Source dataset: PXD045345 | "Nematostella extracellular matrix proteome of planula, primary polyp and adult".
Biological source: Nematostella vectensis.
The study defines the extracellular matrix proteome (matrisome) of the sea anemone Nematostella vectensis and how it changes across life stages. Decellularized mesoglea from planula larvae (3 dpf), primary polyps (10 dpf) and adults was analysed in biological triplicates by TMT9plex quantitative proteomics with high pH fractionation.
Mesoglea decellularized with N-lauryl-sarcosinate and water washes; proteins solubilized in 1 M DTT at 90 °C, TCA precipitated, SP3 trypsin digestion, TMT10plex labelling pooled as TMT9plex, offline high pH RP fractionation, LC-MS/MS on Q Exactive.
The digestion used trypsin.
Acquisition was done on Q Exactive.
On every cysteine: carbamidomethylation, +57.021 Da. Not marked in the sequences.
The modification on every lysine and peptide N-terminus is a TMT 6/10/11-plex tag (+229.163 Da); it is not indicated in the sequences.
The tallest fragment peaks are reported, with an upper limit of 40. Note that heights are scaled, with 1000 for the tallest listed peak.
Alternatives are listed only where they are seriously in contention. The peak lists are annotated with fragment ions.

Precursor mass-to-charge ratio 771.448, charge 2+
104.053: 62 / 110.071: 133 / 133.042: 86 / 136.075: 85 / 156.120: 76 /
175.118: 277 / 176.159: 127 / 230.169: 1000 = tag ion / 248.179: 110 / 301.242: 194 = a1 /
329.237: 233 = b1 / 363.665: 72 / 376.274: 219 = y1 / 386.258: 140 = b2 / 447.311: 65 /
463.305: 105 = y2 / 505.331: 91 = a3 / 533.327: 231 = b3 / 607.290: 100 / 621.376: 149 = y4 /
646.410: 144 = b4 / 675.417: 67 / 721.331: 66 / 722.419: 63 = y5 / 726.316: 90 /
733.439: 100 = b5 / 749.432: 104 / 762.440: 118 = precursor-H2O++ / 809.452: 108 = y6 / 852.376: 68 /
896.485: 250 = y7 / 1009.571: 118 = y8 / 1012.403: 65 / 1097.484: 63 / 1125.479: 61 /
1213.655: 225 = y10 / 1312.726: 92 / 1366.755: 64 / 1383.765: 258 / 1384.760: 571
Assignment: VGFLSSTGTSK
Match confidence: 0.99
Modified residues: only the fixed ones | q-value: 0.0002 | Protein: DDB1- and CUL4-associated factor 8 (NEMVEDRAFT_v1g108828, A7S8L6) | Location: 161-171 | Species: Nematostella vectensis | Observed mass: 1540.881 Da | Stretches of unproven order: G8-T9